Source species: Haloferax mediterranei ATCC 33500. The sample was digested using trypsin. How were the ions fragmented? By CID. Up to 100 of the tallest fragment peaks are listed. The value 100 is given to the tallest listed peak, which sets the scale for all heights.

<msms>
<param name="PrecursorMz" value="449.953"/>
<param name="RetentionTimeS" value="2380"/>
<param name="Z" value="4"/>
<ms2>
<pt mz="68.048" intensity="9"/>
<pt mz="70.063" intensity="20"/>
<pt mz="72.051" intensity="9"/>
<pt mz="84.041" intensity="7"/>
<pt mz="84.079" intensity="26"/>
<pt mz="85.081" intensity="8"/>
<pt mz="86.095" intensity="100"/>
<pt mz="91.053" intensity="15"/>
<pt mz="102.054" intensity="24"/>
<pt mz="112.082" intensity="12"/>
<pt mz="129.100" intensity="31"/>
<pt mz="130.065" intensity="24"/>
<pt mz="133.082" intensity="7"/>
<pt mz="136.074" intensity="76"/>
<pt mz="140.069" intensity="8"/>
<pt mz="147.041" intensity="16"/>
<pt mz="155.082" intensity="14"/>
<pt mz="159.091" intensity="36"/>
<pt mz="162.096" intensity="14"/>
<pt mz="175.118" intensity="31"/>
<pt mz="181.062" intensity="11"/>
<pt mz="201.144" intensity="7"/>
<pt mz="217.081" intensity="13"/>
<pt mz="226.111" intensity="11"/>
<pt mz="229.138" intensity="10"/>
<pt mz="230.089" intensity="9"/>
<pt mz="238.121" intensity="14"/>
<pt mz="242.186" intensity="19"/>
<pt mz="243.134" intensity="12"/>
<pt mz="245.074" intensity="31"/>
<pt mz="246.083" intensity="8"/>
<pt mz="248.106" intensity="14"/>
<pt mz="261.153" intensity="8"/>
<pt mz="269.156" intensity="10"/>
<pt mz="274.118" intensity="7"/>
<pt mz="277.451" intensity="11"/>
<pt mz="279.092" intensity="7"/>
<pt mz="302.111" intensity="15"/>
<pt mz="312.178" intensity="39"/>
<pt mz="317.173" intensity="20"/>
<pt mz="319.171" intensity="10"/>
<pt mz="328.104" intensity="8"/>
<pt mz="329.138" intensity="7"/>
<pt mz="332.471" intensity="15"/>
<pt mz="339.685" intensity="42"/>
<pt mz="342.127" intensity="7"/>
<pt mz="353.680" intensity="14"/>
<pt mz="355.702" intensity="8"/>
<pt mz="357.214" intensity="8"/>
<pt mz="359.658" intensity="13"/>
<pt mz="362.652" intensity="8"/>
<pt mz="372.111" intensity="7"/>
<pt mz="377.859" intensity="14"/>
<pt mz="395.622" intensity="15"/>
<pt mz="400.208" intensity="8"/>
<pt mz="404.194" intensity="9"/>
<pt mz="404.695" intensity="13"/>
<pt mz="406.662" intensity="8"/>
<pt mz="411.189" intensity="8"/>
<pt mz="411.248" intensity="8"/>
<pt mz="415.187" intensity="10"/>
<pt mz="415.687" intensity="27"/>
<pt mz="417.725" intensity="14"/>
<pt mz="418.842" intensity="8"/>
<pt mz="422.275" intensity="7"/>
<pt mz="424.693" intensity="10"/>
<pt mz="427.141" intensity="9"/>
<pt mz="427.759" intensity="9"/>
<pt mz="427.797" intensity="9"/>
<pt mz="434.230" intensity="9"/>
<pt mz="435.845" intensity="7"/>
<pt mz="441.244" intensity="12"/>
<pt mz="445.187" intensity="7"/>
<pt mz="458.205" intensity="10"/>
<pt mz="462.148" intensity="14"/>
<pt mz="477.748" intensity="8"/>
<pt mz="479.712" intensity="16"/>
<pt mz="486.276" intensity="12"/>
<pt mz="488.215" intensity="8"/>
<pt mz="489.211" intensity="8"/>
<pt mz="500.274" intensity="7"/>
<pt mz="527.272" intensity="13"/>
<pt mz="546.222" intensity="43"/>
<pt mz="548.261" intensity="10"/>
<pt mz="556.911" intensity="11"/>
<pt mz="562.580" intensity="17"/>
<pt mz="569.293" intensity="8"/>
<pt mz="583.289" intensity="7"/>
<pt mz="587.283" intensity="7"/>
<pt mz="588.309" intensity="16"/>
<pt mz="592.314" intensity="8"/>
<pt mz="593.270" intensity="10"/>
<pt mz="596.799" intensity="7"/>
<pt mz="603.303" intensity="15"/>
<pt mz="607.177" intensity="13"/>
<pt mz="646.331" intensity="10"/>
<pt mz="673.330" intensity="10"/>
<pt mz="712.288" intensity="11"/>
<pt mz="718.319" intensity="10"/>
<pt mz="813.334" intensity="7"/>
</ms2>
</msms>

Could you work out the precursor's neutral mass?
1795.783 Da, which is the difference m/z − 1.00728 multiplied by 4.

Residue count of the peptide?
Length: 13 residues.

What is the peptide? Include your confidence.
LKDWYDEEDQYHR (very strong, 99%)

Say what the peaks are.
immonium K-NH3	84.079
immonium L/I	86.095
immonium E	102.054
immonium Y	136.074
immonium W	159.091
y1	175.118
y3(2+)	238.121
b2	242.186
y2	312.178
b5(2+)	353.680
b3	357.214
b6(2+)	411.189
y6-H2O(2+)	415.187
y9(3+)	418.842
y7-H2O(2+)	479.712
y8(2+)	546.222
internal KDWY	593.270
y4	603.303
y10-NH3(2+)	712.288
y5	718.319

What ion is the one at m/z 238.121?
The peak at m/z 238.121 belongs to y3(2+), i.e. the last 3 residues (YHR), charge 2+.